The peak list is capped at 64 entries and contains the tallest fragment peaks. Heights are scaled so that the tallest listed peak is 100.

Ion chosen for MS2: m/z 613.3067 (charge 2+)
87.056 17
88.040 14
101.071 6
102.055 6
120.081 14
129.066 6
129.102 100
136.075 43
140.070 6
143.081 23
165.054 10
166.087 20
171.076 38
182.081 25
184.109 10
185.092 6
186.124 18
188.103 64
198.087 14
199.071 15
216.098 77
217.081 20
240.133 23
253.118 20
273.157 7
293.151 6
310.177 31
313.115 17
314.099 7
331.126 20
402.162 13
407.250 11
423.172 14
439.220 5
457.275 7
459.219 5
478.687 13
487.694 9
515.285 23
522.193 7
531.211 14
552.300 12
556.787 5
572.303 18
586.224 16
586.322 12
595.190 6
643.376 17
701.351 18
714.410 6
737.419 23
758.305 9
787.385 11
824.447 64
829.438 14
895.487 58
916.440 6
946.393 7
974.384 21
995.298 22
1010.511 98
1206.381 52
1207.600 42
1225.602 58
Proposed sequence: NTDASGKIEKY (99%)
Matched intensity: 53%; Cleavages seen: 8 of 10; Taxon: Homo sapiens; Measured neutral mass: 1224.599 Da
Annotation: a1 = 87.056 | immonium D = 88.040 | immonium E = 102.055 | immonium Y = 136.075 | y1 = 182.081 | int(GK) = 186.124 | a2 = 188.103 | b2-H2O = 198.087 | b2-NH3 = 199.071 | b2 = 216.098 | int(TD) = 217.081 | int(SGK) = 273.157 | y2-NH3 = 293.151 | y2 = 310.177 | b3-H2O = 313.115 | b3-NH3 = 314.099 | b3 = 331.126 | b4 = 402.162 | y3 = 439.220 | y4 = 552.300 | y6 = 737.419 | b8 = 787.385 | y7 = 824.447 | y8 = 895.487 | b9 = 916.440 | y9 = 1010.511 | precursor = 1225.602

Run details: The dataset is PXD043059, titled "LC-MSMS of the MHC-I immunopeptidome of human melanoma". In terms of species, the sample is from Homo sapiens. Proteolytic digestion was not part of the sample preparation. Instrument of acquisition: orbitrap.